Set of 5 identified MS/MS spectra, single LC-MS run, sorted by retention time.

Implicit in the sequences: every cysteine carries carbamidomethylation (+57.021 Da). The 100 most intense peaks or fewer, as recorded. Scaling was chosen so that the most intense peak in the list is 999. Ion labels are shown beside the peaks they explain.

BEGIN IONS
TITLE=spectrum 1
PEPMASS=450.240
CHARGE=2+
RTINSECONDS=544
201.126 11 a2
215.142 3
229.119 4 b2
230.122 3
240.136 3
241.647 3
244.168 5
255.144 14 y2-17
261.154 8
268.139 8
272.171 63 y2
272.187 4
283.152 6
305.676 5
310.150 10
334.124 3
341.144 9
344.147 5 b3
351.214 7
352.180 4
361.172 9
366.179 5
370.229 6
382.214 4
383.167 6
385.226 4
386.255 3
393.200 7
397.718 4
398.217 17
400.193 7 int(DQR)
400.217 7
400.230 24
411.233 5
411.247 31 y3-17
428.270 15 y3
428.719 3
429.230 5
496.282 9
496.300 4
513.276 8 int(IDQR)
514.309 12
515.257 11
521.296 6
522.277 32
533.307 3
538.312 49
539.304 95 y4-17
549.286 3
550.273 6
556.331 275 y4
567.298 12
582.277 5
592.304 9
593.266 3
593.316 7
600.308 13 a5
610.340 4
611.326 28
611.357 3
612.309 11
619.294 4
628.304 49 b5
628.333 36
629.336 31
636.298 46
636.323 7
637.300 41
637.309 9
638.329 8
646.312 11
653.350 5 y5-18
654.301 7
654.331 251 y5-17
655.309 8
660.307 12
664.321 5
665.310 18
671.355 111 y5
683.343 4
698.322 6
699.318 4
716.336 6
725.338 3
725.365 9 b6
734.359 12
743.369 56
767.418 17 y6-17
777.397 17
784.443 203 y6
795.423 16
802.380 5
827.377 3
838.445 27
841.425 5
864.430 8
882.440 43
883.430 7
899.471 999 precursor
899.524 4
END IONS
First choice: DIDQRPR
Confidence in the match: 99%
Not ruled out: none in contention
Residues the ladder does not order: none

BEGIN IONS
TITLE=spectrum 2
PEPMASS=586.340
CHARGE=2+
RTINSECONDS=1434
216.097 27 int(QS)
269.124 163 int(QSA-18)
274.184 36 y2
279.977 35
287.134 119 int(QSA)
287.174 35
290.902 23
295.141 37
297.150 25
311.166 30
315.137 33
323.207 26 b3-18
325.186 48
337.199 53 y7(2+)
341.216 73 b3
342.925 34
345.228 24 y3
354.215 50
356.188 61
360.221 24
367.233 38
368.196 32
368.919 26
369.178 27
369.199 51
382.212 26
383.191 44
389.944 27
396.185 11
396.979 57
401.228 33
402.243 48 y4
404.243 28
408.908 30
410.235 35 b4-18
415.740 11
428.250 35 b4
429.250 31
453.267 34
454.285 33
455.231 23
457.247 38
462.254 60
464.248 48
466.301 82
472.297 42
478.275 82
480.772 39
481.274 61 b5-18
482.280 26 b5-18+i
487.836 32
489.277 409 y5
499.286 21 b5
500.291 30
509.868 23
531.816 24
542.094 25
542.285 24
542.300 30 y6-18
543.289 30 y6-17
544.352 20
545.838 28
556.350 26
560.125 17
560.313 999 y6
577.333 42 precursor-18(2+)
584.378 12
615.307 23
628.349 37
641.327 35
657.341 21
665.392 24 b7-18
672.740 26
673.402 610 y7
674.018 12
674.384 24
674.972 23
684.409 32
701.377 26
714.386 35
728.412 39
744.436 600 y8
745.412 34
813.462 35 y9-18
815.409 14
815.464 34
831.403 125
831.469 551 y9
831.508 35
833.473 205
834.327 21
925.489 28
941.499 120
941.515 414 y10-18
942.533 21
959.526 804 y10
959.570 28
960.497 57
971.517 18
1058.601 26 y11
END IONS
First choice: LVQSAIASGAVR
Confidence in the match: 99%
Not ruled out: none in contention
Residues the ladder does not order: V11-R12

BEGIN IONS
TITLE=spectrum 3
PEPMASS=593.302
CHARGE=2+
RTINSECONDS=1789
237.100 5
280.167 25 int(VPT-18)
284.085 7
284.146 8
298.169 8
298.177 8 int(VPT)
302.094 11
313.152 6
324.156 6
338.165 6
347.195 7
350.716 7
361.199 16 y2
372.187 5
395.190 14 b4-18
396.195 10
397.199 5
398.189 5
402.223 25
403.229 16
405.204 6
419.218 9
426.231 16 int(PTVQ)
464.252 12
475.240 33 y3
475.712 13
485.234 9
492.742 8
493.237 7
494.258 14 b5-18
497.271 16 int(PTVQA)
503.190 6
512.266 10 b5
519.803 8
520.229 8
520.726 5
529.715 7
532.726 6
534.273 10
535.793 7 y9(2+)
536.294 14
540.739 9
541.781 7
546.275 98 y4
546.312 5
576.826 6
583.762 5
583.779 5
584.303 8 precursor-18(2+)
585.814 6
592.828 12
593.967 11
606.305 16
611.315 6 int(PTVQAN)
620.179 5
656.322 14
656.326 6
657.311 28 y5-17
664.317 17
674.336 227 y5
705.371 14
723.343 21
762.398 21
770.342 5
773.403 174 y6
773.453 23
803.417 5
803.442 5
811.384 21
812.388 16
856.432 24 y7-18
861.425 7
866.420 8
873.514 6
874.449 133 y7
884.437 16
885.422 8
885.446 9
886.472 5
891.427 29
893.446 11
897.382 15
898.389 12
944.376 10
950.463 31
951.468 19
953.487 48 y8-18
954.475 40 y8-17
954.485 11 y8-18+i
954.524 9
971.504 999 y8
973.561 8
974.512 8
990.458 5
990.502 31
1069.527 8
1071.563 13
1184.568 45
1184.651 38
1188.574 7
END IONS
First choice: DVPTVQANWR
Confidence in the match: 99%
Not ruled out: none in contention
Residues the ladder does not order: W9-R10

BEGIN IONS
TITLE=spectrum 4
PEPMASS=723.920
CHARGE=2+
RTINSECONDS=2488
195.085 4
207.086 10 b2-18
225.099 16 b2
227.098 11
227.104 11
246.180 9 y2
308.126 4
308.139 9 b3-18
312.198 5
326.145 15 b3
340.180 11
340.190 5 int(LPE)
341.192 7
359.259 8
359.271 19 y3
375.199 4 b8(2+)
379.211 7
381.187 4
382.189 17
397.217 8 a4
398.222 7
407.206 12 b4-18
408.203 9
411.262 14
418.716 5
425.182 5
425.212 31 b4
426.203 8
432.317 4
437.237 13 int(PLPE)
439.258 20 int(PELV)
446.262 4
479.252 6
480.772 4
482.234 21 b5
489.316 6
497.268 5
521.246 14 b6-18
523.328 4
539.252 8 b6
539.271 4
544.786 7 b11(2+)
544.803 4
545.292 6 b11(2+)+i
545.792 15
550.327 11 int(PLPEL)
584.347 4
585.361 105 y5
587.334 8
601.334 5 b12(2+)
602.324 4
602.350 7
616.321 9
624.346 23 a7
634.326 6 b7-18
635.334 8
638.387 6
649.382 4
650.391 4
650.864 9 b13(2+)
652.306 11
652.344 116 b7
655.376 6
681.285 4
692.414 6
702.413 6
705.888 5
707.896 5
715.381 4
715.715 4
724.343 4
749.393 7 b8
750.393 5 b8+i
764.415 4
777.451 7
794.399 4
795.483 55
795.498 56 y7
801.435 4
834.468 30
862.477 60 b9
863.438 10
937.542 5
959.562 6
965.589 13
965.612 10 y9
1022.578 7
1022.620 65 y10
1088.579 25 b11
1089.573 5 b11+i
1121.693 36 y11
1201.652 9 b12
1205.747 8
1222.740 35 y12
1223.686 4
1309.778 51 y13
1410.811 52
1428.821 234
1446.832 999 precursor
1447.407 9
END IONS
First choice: HSTVGGLPLPELVK
Confidence in the match: 99%
Not ruled out: none in contention
Residues the ladder does not order: P10-E11

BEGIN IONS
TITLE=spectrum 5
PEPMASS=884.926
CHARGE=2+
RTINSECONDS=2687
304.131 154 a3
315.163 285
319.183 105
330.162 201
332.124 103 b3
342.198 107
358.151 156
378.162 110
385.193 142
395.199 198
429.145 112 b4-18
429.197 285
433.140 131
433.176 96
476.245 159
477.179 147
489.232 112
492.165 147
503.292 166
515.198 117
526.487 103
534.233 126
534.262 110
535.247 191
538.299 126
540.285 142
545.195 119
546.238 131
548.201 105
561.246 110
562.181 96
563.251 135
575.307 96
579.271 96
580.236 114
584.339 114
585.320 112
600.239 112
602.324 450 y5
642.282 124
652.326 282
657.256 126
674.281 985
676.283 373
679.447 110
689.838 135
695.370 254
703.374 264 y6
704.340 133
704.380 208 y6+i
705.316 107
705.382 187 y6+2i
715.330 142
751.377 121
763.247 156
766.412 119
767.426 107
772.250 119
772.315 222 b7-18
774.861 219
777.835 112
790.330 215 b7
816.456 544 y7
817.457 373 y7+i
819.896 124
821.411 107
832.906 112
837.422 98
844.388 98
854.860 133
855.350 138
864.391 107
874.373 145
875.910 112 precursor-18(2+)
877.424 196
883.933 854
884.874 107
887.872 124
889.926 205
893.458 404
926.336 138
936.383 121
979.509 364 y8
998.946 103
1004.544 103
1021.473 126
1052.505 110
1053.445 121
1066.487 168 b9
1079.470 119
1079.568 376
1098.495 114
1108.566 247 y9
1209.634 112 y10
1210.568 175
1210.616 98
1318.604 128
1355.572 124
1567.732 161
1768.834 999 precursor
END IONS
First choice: MAEDLTEYLTEQGIR
Confidence in the match: 99%
Not ruled out: none in contention
Residues the ladder does not order: M1-E3, D4-L5, E11-R15

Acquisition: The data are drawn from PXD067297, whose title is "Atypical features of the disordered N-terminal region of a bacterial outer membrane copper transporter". organism=Caulobacter vibrioides NA1000. Sample details: strain: NA1000; medium: PYE. The digestion used trypsin. What were the spectra measured on? timsTOF Pro.